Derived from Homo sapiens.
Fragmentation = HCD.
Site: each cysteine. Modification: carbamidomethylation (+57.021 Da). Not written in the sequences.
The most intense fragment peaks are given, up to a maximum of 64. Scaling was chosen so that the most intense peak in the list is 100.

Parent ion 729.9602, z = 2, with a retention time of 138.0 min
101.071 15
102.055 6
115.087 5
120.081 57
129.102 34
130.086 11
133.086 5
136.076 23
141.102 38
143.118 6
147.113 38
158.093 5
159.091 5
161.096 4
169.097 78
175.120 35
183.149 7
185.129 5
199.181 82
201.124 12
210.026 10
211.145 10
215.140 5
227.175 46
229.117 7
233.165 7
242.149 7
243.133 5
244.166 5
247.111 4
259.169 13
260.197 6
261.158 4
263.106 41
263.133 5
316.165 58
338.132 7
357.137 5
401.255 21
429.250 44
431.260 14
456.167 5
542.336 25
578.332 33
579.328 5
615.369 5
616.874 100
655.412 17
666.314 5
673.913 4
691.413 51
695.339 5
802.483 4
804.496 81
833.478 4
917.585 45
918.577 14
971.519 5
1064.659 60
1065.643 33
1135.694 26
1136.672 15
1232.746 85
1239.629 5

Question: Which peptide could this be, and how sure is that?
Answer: ILPAFILLFNGLK
Match confidence: very strong

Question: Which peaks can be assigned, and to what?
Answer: imm(F) at 120.08, y1-H2O at 129.10, y1-NH3 at 130.09, internal PA-CO at 141.10, y1 at 147.11, internal PA at 169.10, internal LP-CO at 183.15, a2 at 199.18, internal LP at 211.15, b2 at 227.18, internal FI-CO at 233.17, y2 at 260.20, internal FI at 261.16, internal PAF at 316.17, internal LPAF at 429.25, y4 at 431.26, b5 at 542.34, y5 at 578.33, y11 2+ at 616.87, b6 at 655.41, y6 at 691.41, y7 at 804.50, y8 at 917.59, y9 at 1064.66, y10 at 1135.69, y11 at 1232.75

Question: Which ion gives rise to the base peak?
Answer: m/z: 616.874 | Ion: y11 2+ | Description: the last 11 residues (PAFILLFNGLK), charge 2+

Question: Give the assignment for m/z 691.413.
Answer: The annotation at m/z 691.413 is y6, which stands for the last 6 residues (LFNGLK), charge 1+.

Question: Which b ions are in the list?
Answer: b2, b5 and b6.